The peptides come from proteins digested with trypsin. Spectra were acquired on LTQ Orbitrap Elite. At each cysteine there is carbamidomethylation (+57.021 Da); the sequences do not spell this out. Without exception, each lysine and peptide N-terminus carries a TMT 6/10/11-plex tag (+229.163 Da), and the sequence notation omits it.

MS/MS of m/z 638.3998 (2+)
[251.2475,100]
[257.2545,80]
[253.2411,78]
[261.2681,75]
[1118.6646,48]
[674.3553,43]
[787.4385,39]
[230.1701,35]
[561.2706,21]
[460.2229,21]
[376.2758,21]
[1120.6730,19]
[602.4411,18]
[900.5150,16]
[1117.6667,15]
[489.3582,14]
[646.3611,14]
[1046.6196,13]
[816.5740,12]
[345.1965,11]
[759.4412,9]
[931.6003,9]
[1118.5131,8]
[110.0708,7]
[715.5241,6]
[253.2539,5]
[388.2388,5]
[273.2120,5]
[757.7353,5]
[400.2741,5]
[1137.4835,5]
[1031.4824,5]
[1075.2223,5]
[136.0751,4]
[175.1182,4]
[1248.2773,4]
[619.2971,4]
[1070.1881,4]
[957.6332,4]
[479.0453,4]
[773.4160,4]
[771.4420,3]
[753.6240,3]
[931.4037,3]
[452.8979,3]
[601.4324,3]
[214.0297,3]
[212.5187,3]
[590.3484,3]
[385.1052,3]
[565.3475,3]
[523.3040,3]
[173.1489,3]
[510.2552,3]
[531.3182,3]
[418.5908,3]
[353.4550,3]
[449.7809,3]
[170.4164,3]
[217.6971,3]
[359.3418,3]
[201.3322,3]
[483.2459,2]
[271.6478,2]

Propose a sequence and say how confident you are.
{"DDTLLIK": "very strong"}

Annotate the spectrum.
intact tag (230.1701), b1+ (345.1965), y1+ (376.2758), y5-NH3++ (400.2741), b2+ (460.2229), y2+ (489.3582), b3+ (561.2706), y3+ (602.4411), a4+ (646.3611), b4+ (674.3553), y4+ (715.5241), a5+ (759.4412), b5+ (787.4385), y5+ (816.5740), b6+ (900.5150), y6+ (931.6003)

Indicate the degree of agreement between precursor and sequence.
Taking 638.3999 as the calculated m/z, the error equals -0.1 ppm.

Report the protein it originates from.
Chaperonin GroEL (MGAL_10B065034, A0A8B6GSX9), residues 351 to 357.

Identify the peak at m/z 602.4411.
The peak at m/z 602.4411 belongs to y3+, i.e. the last 3 residues (LIK), charge 1+.